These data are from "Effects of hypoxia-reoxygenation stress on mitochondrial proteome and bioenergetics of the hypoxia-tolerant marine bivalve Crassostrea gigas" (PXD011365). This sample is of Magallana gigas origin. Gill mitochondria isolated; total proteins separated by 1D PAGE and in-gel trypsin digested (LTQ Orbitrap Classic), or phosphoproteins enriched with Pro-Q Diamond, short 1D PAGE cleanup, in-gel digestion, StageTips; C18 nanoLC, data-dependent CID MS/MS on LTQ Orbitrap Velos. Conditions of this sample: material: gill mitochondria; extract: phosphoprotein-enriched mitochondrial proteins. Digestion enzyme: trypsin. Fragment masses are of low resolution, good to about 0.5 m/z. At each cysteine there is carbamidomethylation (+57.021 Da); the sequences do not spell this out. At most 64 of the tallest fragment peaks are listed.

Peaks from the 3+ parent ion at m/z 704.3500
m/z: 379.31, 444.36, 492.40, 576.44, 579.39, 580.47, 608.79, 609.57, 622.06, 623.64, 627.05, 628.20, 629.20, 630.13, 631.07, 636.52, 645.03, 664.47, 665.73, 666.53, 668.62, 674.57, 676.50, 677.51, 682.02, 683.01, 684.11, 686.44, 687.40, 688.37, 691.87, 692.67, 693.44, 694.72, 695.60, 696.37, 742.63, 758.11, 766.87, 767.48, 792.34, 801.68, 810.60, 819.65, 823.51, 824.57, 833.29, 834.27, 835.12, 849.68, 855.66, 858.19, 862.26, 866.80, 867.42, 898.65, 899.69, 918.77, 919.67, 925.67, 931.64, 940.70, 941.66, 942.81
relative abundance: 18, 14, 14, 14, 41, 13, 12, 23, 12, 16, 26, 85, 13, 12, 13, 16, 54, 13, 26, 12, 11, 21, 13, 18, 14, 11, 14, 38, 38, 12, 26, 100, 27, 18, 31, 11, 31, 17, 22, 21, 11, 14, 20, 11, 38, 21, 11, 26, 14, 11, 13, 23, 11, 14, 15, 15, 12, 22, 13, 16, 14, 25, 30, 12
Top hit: YHVDLPQTGNYMLSLFGR (prob. 99%)
Chemical formula: C96H143N25O27S
Calculated monoisotopic mass: 2110.0306 Da
Error: -1.1 ppm
Share of listed intensity explained: 37%
Cleavages seen: 7 of 17
Protein match: Kyphoscoliosis peptidase (CGI_10015149, K1Q9Z3)
Protein's organism: Magallana gigas
Observed mass: 2110.028 Da
Peak annotations:
379.31 → y3
492.40 → y4
579.39 → y5
580.47 → y5 M+1
628.20 → b5
629.20 → b5 M+1
645.03 → b11^2
692.67 → y6
742.63 → y13^2
766.87 → b13^2
810.60 → b14^2
823.51 → y7
824.57 → y7 M+1
940.70 → b16^2